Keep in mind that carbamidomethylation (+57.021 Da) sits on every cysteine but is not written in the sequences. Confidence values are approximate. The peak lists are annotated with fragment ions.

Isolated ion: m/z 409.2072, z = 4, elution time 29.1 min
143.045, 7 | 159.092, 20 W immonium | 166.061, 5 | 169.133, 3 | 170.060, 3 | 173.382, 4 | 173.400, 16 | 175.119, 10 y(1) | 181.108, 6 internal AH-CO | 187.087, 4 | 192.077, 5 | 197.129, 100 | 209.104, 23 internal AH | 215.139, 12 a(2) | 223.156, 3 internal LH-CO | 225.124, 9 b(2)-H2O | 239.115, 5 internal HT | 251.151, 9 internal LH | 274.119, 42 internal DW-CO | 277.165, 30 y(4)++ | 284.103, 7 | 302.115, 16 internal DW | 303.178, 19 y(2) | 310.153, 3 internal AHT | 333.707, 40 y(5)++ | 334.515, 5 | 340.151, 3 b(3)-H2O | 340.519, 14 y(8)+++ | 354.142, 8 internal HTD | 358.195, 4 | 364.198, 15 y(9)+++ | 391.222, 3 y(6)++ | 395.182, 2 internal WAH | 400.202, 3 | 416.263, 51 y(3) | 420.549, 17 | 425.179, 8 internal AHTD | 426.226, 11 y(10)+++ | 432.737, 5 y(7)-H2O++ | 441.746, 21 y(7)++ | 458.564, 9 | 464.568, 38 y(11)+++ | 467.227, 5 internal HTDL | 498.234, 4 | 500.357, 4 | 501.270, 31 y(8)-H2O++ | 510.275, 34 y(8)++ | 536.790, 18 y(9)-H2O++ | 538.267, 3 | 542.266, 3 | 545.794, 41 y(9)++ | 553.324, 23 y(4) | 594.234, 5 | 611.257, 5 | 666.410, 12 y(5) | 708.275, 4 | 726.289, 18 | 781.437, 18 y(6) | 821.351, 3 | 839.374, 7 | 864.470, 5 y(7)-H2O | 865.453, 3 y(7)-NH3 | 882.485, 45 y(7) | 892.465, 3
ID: EIDWAHTDLHIQR
How sure: 0.99
Mods: none | Molecular formula: C72H108N22O22 | Intensity explained: 73% | Bond coverage: 11 of 12 | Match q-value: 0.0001 | From protein: 6-aminohexanoate-cyclic-dimer hydrolase (nylA2, A0A0D8FW29) | Position in protein: 411-423 | Order taken from the database: E1-I2

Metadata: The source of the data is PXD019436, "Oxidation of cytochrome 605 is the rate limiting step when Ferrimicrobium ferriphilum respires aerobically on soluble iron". The sample was taken from Ferrimicrobium acidiphilum DSM 19497. Sample details: run type: fraction series; strain: DSM 19497; material: cells; fraction: basic reverse phase fraction 08. Cleavage enzyme: trypsin. Run on Orbitrap Fusion, fragmented with HCD.